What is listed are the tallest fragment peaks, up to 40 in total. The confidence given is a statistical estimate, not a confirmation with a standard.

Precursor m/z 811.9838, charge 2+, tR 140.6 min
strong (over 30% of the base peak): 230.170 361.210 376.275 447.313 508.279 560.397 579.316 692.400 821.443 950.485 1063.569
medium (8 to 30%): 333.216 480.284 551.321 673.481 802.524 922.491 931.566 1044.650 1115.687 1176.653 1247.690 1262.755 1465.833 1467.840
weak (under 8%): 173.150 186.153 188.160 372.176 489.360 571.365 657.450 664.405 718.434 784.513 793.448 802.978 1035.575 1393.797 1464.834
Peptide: (tmt)-MFALEELLAK(tmt) [99%]
Elemental formula: C70[13C]8H129N13[15N]2O19S | Monoisotopic mass: 1621.9519 Da | Precursor mass error: +0.7 ppm | Cleavages seen: 9 of 9 | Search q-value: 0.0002 | Organism: Drosophila melanogaster | Observed mass: 1621.953 Da | Order taken from the database: none
Peak identities:
- 376.275: y(1)
- 447.313: y(2)
- 560.397: y(3)
- 673.481: y(4)
- 802.524: y(5)
- 931.566: y(6)
- 1044.650: y(7)
- 1115.687: y(8)
- 1262.755: y(9)
- 361.210: b(1)
- 508.279: b(2)
- 579.316: b(3)
- 692.400: b(4)
- 821.443: b(5)
- 950.485: b(6)
- 1063.569: b(7)
- 1176.653: b(8)
- 1247.690: b(9)
- 784.513: y(5)-H2O
- 333.216: a(1)
- 480.284: a(2)
- 551.321: a(3)
- 664.405: a(4)
- 793.448: a(5)
- 922.491: a(6)
- 1035.575: a(7)
- 802.978: precursor-H2O^2+
- 372.176: LEE internal
- 230.170: intact tag

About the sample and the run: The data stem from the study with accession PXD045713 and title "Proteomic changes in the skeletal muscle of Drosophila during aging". Species of origin: Drosophila melanogaster. The sample: run type: fraction series; strain: w1118; material: thorax (skeletal muscle), male; mixed conditions: age 1 week and 8 weeks; fraction: 12. Enzyme used for proteolysis: trypsin. The measurements used Orbitrap Fusion as the mass spectrometer and HCD for fragmentation.